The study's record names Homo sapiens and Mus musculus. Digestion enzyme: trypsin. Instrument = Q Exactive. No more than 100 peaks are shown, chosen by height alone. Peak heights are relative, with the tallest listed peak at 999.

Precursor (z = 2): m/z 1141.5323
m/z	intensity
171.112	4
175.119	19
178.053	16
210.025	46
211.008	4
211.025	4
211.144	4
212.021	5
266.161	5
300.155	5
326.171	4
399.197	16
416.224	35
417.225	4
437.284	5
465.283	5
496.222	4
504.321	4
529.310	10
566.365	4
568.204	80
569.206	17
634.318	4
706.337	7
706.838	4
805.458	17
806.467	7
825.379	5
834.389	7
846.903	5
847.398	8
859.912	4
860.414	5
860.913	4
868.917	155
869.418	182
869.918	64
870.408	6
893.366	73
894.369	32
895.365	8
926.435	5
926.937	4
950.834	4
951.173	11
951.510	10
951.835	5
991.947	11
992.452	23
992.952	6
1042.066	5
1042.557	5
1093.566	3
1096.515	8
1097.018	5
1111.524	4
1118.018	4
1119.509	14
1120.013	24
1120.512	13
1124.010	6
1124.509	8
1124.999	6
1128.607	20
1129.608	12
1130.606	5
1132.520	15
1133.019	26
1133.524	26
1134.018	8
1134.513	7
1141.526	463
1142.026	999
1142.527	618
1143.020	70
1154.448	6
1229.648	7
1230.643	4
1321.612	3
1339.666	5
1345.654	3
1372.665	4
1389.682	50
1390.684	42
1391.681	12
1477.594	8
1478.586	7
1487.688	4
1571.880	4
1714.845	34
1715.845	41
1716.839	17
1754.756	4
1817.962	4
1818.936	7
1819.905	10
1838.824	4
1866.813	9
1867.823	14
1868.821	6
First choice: GLEMDPIDC[+57.0215]TPPEYILPGSR with a sodium ion in place of a proton (+21.982 Da) (unlocalised), probability 90%
Precursor neutral mass: 2281.050 Da
Marked peaks:
171.112  b2
175.119  y1
300.155  b3
326.171  int. PID
399.197  y4-NH3
416.224  y4
417.225  y4 M+1
529.310  y5
568.204  b5
569.206  b5 M+1
805.458  y7
806.467  y7 M+1
893.366  b8
894.369  b8 M+1
895.365  b8 M+2
926.435  y16 2+
926.937  y16 2+ M+1
991.947  y17 2+
992.452  y17 2+ M+1
992.952  y17 2+ M+2
1128.607  y10
1129.608  y10 M+1
1130.606  y10 M+2
1132.520  precursor-H2O 2+
1133.019  precursor-NH3 2+
1133.524  precursor-NH3 2+ M+1
1134.018  precursor-NH3 2+ M+2
1134.513  precursor-NH3 2+ M+3
1141.526  precursor 2+
1142.026  precursor 2+ M+1
1142.527  precursor 2+ M+2
1143.020  precursor 2+ M+3
1154.448  b10
1229.648  y11
1230.643  y11 M+1
1372.665  y12-NH3
1389.682  y12
1390.684  y12 M+1
1391.681  y12 M+2
1477.594  b13
1478.586  b13 M+1
1487.688  y13-NH3
1714.845  y15
1715.845  y15 M+1
1716.839  y15 M+2
1838.824  a16
1866.813  b16
1867.823  b16 M+1
1868.821  b16 M+2